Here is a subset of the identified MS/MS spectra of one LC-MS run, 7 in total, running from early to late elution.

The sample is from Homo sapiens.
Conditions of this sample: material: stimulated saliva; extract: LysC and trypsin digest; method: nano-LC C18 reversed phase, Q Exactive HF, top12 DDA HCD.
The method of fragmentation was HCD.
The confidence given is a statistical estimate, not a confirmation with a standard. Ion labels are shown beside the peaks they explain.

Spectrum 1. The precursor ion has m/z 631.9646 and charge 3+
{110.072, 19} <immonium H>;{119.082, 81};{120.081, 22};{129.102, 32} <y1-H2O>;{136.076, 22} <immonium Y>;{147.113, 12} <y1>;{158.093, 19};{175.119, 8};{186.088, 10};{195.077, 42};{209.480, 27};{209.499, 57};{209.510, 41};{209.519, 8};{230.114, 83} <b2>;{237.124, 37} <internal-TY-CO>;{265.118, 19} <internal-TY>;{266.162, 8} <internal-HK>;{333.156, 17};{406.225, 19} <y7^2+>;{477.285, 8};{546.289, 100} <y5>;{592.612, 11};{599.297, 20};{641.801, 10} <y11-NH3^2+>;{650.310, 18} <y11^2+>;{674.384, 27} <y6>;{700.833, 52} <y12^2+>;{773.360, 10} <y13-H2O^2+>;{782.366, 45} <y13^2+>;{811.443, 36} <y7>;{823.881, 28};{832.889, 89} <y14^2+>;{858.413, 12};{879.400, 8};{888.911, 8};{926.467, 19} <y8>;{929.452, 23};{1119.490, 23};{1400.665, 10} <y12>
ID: TQTYTC(+57.02)NVDHKPSNTK, confident

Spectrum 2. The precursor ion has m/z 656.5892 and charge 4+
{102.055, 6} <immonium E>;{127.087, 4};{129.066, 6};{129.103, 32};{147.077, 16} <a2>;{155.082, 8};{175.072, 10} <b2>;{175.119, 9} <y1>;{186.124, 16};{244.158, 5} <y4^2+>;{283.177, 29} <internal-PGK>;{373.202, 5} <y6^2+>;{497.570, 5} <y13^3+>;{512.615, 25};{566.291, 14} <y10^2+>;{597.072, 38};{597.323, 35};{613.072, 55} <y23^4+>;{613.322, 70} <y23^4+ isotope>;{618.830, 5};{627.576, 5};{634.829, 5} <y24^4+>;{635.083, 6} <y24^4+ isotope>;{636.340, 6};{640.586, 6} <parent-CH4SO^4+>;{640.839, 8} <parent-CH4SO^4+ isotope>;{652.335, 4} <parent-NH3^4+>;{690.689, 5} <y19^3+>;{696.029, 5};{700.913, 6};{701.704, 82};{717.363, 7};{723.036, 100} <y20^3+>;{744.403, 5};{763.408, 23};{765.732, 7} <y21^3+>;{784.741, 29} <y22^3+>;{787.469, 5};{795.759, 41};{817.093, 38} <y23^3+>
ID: SSPGKPPRLVGGPM(+15.99)DASVEEEGVRR, probable

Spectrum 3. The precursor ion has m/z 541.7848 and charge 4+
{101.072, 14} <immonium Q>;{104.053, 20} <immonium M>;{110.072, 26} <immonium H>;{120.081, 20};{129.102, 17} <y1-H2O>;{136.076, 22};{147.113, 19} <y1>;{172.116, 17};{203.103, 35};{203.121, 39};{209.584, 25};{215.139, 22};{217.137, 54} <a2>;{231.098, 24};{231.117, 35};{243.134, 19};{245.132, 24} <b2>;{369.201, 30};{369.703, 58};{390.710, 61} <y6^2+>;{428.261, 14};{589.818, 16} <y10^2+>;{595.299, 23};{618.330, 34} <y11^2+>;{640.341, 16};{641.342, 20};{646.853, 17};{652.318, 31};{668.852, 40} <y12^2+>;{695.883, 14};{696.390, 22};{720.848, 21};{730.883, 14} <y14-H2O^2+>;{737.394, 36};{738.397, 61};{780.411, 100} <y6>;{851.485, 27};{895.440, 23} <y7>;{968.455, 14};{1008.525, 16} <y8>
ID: MLLEAQAATGGIIDPHRNEK, probable

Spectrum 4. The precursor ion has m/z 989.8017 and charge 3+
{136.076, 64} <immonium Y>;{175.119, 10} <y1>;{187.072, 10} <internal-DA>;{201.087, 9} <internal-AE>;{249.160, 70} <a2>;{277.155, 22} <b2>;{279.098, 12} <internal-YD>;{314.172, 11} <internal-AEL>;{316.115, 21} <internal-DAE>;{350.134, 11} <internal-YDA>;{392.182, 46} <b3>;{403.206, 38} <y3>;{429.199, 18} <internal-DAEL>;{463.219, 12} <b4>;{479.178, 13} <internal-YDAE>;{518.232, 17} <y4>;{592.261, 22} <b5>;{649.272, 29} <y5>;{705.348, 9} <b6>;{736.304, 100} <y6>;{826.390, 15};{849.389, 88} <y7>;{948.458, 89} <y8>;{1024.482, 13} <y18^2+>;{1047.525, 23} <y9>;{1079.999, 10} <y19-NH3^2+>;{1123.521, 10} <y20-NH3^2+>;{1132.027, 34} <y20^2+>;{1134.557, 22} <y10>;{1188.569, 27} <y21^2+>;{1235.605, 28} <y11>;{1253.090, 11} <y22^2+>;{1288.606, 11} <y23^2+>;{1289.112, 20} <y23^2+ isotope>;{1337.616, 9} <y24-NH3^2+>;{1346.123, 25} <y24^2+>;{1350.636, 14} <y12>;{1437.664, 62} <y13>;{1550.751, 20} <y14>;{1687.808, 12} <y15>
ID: LYDAELSQMQTHISDTSVVLSMDNNR, confident

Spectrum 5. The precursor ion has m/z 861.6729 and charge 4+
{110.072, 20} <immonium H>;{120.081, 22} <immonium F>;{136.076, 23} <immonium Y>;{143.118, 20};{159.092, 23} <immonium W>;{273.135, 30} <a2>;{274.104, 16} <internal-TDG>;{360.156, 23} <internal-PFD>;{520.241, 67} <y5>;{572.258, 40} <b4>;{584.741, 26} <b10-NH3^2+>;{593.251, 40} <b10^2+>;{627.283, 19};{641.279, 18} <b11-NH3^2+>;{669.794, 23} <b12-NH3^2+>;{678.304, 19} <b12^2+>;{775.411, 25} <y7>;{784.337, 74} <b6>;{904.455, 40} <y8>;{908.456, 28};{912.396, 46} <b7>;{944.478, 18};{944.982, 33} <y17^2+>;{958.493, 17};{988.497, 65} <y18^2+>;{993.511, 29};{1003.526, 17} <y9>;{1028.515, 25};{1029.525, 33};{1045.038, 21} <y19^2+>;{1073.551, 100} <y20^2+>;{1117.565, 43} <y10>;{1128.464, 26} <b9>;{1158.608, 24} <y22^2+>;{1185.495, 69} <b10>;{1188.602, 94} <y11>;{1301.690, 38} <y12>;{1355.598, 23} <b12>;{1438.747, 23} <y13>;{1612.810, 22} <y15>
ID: NWRDPDQTDGLGLSYLSSHIANVERVPFDAA, confident

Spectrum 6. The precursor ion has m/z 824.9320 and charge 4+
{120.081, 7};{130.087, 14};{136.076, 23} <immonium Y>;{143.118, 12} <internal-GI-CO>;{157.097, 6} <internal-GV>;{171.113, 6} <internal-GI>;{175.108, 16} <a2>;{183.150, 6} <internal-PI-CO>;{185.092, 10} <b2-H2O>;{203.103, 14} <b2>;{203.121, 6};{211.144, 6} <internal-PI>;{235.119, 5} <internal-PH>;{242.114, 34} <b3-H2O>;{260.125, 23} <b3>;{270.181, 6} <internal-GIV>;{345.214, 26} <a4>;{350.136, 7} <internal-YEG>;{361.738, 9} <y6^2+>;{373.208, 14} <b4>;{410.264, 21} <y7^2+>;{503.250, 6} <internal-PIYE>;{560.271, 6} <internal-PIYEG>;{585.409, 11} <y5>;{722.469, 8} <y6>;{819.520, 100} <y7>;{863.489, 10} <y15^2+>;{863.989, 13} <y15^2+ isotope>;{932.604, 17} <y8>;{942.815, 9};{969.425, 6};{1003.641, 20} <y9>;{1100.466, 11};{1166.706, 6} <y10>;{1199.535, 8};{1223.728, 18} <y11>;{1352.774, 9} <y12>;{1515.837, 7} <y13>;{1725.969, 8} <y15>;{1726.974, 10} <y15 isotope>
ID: TTGIVMDSGDGVTHTVPIYEGYALPHAILRL, probable

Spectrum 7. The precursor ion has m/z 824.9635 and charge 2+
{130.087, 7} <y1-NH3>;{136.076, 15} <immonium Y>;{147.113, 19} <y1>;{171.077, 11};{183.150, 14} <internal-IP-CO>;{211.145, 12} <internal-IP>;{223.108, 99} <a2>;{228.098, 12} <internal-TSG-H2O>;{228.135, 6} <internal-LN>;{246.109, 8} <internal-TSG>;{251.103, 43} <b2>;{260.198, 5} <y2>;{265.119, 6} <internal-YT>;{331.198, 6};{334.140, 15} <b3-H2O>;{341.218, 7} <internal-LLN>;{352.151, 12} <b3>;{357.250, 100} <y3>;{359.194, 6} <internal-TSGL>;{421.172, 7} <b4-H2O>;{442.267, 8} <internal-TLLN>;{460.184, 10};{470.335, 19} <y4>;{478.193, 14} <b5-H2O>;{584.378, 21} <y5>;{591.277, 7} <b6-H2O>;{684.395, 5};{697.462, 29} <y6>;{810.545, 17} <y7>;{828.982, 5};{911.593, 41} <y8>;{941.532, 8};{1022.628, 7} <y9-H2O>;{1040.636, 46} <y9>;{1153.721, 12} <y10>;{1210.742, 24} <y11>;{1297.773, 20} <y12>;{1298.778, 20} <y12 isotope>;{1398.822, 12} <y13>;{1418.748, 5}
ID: SYTSGLETLLNIPIK, confident